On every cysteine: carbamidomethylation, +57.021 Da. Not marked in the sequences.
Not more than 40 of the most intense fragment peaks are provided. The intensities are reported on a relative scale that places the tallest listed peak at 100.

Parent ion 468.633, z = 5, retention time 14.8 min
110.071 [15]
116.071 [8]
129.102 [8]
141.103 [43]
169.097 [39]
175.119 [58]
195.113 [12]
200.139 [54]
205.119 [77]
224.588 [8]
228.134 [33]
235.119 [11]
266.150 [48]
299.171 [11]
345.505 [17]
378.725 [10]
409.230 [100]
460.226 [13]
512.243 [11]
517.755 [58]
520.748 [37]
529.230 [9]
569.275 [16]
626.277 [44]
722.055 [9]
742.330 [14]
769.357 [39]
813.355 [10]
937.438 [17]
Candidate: NLAPHHASPDPPAPPASASDPHR (confidence 90%)
Modifications: none; Calculated mass: 2338.1203 Da; Bond coverage: 8 of 22; Protein match: Nuclear receptor corepressor 2 (NCOR2, Q9Y618); Location: 1998-2020; Species: Homo sapiens; Measured neutral mass: 2338.129 Da; Stretches of unproven order: N1-L2, P4-D10, P12-A13, P14-A16, S17-D20, P21-H22
Fragment annotation:
y1 175.119
y3 409.230
y3++ 205.119
y7 769.357
y10++ 517.755
y10+++ 345.505
b2 228.134
b3 299.171
b10++ 520.748
b11++ 569.275
y9-H2O++ 460.226
a2 200.139
internal AP-CO 141.103
internal AP 169.097
internal PP 195.113
internal PH 235.119
internal PPA 266.150
imm H 110.071

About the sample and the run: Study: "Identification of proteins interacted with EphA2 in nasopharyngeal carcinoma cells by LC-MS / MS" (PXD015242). Origin (species): Homo sapiens. Experimental condition: strain: 5-8F nasopharyngeal carcinoma cell line; material: cell lysate; health: nasopharyngeal carcinoma; extract: anti-EphA2 co-immunoprecipitate, SDS-PAGE in-gel tryptic digest. Protein cleavage by trypsin. Peptides were fragmented with HCD and the spectra were recorded on Q Exactive.